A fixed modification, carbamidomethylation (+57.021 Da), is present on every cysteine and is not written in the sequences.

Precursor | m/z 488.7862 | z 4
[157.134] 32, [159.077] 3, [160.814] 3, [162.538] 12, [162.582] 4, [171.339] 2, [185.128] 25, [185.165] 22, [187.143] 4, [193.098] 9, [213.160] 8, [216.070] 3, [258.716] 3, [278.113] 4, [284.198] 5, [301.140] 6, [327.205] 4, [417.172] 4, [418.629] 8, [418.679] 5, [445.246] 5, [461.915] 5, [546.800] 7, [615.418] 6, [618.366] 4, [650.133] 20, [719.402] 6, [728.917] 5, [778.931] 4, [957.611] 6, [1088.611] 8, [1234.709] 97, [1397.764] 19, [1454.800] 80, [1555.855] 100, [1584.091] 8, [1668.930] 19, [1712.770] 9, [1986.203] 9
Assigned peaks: a(2) 157.13; int(TG) 159.08; b(2) 185.13; int(LV-CO) 185.17; int(LV) 213.16; int(GYG) 278.11; b(3) 284.20; y(5) 615.42; y(13)-NH3(2+) 719.40; y(8) 957.61; y(11) 1234.71; y(12) 1397.76; y(13) 1454.80; y(14) 1555.86; y(15) 1668.93
First choice: ALVLTGYGGYDKVKLQVK, 90%
PTMs: none | Matched intensity: 74% | Bond coverage: 8 of 17 | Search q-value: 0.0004 | Measured neutral mass: 1951.116 Da

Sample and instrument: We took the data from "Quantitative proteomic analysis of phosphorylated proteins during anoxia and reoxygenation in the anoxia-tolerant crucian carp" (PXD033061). The sample derives from Carassius carassius. Sample conditions: material: brain; extract: phosphopeptides (TiO2 enrichment). For digestion, trypsin was used. Mass spectrometer used: Q Exactive.